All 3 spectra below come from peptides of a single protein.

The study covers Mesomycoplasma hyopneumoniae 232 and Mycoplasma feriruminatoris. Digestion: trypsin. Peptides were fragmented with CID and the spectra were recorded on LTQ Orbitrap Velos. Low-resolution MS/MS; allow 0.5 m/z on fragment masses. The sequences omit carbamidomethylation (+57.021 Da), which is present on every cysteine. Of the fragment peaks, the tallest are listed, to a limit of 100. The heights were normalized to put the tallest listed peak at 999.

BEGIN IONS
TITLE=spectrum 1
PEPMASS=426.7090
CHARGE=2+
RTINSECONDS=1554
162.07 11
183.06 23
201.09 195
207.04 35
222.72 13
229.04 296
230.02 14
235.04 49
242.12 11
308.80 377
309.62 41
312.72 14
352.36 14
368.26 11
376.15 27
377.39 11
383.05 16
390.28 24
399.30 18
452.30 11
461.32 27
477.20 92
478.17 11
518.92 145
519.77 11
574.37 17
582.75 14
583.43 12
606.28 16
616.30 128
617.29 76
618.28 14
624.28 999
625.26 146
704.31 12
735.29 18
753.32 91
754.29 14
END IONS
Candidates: {"VEFSNEK": "95%"}
Peak assignments:
624.28  y5
229.04  b2
201.09  a2
625.26  y5 isotope
477.20  y4
753.32  y6
376.15  b3
390.28  y3
754.29  y6 isotope
478.17  y4 isotope

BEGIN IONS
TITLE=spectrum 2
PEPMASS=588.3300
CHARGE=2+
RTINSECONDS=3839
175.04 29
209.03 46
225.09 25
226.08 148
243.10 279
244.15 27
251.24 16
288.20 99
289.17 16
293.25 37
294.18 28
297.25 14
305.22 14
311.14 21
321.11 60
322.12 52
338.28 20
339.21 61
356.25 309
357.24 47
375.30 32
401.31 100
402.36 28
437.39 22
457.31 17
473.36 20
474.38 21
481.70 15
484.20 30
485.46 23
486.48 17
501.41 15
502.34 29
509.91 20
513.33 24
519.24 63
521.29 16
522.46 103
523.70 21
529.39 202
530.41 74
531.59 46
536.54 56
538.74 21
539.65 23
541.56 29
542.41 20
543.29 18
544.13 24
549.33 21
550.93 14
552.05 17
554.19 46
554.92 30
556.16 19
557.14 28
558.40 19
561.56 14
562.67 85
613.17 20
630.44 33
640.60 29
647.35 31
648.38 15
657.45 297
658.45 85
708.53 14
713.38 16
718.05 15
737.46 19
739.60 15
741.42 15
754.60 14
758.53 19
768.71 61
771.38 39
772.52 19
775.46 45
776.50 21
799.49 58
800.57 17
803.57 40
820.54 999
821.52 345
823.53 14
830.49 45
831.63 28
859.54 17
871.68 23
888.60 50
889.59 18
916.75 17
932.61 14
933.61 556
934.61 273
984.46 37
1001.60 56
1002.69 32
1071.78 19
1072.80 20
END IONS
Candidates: {"NQIYQQILR": "99%"}
Peak assignments:
820.54  y6
933.61  y7
821.52  y6 isotope
356.25  b3
657.45  y5
243.10  b2
934.61  y7 isotope
529.39  y4
226.08  b2-NH3
401.31  y3
288.20  y2
658.45  y5 isotope
530.41  y4 isotope
519.24  b4
339.21  b3-NH3
1001.60  b8
888.60  b7
357.24  b3 isotope
775.46  b6
803.57  y6-NH3
984.46  b8-NH3
1002.69  b8 isotope
647.35  b5
502.34  b4-NH3
402.36  y3 isotope
225.09  b2-H2O
776.50  b6 isotope
889.59  b7 isotope
648.38  b5 isotope

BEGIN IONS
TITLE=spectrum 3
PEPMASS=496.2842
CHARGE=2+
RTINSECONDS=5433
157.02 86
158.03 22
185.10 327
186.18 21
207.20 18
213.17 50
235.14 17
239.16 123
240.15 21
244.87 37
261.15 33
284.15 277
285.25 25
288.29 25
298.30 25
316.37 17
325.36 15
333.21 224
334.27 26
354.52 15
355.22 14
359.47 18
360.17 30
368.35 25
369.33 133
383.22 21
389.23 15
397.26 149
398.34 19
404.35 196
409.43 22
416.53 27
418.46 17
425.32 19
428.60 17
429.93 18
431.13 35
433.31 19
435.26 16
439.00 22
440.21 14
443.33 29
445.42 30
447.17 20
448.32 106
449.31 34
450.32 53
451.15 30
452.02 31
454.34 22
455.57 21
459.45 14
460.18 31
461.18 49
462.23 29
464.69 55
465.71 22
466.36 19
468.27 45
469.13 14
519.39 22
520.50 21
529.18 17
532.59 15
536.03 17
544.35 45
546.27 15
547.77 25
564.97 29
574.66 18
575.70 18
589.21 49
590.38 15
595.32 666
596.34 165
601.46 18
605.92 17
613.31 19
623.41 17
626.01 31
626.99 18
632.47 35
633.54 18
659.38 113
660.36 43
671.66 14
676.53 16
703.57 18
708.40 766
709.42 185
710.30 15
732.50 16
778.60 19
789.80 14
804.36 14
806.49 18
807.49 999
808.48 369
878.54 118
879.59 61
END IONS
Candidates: {"LAVIFDWK": "99%"}
Peak assignments:
807.49  y6
708.40  y5
595.32  y4
808.48  y6 isotope
185.10  b2
284.15  b3
333.21  y2
404.35  y6 2+
709.42  y5 isotope
596.34  y4 isotope
397.26  b4
369.33  a4
878.54  y7
659.38  b6
448.32  y3
157.02  a2
879.59  y7 isotope
544.35  b5
660.36  b6 isotope
449.31  y3 isotope
398.34  b4 isotope

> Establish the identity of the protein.
Isoleucine--tRNA ligase (ileS, Q602B7, Mesomycoplasma hyopneumoniae).

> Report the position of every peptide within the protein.
NQIYQQILR (37-45), LAVIFDWK (271-278), VEFSNEK (839-845).

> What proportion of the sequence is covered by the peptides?
Coverage: 24 of 886 residues, 3%.